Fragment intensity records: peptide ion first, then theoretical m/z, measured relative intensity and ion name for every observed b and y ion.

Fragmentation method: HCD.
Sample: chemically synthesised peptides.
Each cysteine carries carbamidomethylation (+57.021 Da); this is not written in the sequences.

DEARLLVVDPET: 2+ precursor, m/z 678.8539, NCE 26
120.066  5 <y1>
245.077  3 <b2>
249.108  3 <y2>
316.114  1 <b3>
346.161  100 <y3>
349.695  1 <b6(2+)>
399.229  3 <b7(2+)>
448.764  2 <b8(2+)>
461.188  45 <y4>
472.215  2 <b4>
506.277  6 <b9(2+)>
554.803  9 <b10(2+)>
560.256  5 <y5>
585.299  3 <b5>
619.325  2 <b11(2+)>
659.325  6 <y6>
698.383  19 <b6>
772.409  1 <y7>
797.452  30 <b7>
885.493  1 <y8>
896.520  64 <b8>
1011.547  88 <b9>
1041.594  1 <y9>
1108.600  1 <b10>
1112.631  1 <y10>
1237.642  3 <b11>

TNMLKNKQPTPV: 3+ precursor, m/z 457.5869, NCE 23
118.086  5 <y1>
215.139  100 <y2>
216.098  30 <b2>
347.138  8 <b3>
456.269  6 <y8(2+)>
512.811  13 <y9(2+)>
528.287  8 <b9(2+)>
578.331  52 <y10(2+)>
578.811  62 <b10(2+)>
627.337  11 <b11(2+)>
635.353  23 <y11(2+)>

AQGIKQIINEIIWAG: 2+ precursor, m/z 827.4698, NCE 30
147.076  1 <y2>
200.103  13 <b2>
257.124  9 <b3>
333.156  27 <y3>
370.208  8 <b4>
426.769  1 <b8(2+)>
446.240  4 <y4>
483.790  13 <b9(2+)>
548.311  100 <b10(2+)>
604.854  21 <b11(2+)>
626.362  7 <b6>
661.396  4 <b12(2+)>
739.446  16 <b7>
754.435  16 <b13(2+)>
789.954  6 <b14(2+)>
852.530  24 <b8>
966.573  9 <b9>
1095.616  33 <b10>
1208.700  26 <b11>
1321.784  30 <b12>

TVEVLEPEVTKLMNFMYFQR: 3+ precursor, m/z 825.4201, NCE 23
175.119  4 <y1>
201.123  60 <b2>
330.166  47 <b3>
429.234  33 <b4>
542.318  20 <b5>
613.309  11 <y4>
671.361  27 <b6>
739.868  2 <y11(2+)>
744.350  12 <y5>
792.421  3 <b14(2+)>
891.418  4 <y6>
902.450  100 <y14(2+)>
966.971  31 <y15(2+)>
1005.461  14 <y7>
1023.513  48 <y16(2+)>
1073.047  18 <y17(2+)>
1136.502  3 <y8>
1137.568  47 <y18(2+)>

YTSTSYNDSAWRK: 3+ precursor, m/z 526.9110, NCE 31
147.113  5 <y1>
245.150  1 <y3(2+)>
265.118  23 <b2>
280.669  1 <y4(2+)>
303.214  6 <y2>
324.185  5 <y5(2+)>
352.150  1 <b3>
381.698  2 <y6(2+)>
438.720  7 <y7(2+)>
489.293  11 <y3>
520.251  16 <y8(2+)>
540.230  1 <b5>
560.330  11 <y4>
563.767  39 <y9(2+)>
614.291  28 <y10(2+)>
647.362  26 <y5>
657.807  100 <y11(2+)>
708.331  41 <y12(2+)>
762.389  16 <y6>
876.432  23 <y7>
932.363  1 <b8>
1039.496  11 <y8>
1126.528  14 <y9>
1227.575  3 <y10>

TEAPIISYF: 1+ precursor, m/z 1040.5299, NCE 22
231.098  1 <b2>
302.135  7 <b3>
329.150  3 <y2>
399.187  8 <b4>
416.182  1 <y3>
512.271  44 <b5>
529.266  10 <y4>
625.356  100 <b6>
642.350  1 <y5>
712.388  45 <b7>
739.403  81 <y6>
810.440  31 <y7>
875.451  42 <b8>
939.482  1 <y8>